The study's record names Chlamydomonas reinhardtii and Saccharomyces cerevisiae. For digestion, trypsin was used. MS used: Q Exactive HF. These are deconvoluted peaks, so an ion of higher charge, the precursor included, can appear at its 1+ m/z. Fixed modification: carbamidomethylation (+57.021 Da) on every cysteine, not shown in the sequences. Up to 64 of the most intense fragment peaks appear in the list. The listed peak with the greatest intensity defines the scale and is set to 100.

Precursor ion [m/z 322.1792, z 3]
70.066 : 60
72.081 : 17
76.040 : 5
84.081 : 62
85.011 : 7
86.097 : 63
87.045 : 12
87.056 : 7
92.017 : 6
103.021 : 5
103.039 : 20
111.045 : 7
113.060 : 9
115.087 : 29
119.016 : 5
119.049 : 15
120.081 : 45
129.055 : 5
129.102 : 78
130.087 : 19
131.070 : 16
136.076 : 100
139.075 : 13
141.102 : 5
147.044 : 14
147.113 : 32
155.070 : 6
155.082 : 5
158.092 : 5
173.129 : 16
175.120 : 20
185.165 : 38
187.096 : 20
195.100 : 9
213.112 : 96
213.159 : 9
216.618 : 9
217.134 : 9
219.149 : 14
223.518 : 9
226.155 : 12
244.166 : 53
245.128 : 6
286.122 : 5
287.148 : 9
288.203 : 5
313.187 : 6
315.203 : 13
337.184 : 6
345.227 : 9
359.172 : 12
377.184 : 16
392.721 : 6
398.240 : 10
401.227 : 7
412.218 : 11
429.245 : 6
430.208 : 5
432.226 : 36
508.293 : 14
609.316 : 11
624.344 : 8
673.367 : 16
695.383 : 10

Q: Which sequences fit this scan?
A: YKPFNAPK
Estimated probability: 0.99
Also possible: none found

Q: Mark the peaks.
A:
  70.066 imm P
  84.081 imm K-NH3
  87.056 imm N
  120.081 imm F
  129.102 y1-H2O
  130.087 y1-NH3
  136.076 imm Y
  147.113 y1
  226.155 y2-H2O
  244.166 y2
  315.203 y3
  337.184 y6^2+
  359.172 internal PFN
  392.721 y7-NH3^2+
  412.218 y4-NH3
  429.245 y4
  430.208 internal PFNA
  673.367 y6

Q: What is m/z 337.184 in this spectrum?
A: The peak at m/z 337.184 is assigned to y6^2+, which represents the last 6 residues (PFNAPK), charge 2+.

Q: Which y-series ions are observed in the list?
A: y1, y2, y3, y4 and y6.

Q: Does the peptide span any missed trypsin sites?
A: No.